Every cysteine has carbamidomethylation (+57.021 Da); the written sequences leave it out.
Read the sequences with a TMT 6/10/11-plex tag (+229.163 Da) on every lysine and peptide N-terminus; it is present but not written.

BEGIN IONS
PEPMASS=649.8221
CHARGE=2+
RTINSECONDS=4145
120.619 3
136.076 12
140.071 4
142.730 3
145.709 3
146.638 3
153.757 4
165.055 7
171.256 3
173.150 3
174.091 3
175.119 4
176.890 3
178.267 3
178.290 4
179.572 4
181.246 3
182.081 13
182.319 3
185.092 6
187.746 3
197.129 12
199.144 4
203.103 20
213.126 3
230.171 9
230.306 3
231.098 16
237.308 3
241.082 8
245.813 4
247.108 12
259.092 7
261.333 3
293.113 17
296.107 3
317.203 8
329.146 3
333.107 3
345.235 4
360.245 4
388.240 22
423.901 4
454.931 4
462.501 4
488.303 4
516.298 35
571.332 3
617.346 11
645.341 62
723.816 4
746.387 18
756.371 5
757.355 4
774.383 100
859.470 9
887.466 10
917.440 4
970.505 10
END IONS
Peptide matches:
#1 SAQEEITEY 99%
Theoretical neutral mass: 1297.6241 Da | Error: +4.3 ppm | Explained intensity: 74% | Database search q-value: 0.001 | Organism: Mus musculus | Observed mass: 1297.630 Da | Specificity: one end was not made by the enzyme
Explained peaks: 182.081 -> y1 +Y; 317.203 -> b1 +S; 388.240 -> b2 +A; 516.298 -> b3 +Q; 645.341 -> b4 +E; 774.383 -> b5 +E; 887.466 -> b6 +I; 293.113 -> y2-H2O; 756.371 -> b5-H2O; 757.355 -> b5-NH3; 970.505 -> b7-H2O; 360.245 -> a2; 488.303 -> a3; 617.346 -> a4; 746.387 -> a5; 859.470 -> a6; 203.103 -> internal-TE-CO; 231.098 -> internal-TE; 241.082 -> internal-EE-H2O; 259.092 -> internal-EE; 329.146 -> internal-AQE; 136.076 -> Imm-Y; 230.171 -> intact tag

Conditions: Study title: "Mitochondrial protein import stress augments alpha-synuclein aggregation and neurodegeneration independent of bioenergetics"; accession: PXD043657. The specimen is from Mus musculus. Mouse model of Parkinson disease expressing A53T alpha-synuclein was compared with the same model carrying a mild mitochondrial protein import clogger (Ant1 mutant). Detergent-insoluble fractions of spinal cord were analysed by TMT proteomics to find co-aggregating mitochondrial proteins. The sample: material: spinal cord, Triton X-100 insoluble fraction; extract: 0.5% Triton X-100 insoluble fraction. Digestion of the proteins employed trypsin. Analysis was carried out on Orbitrap Fusion Lumos.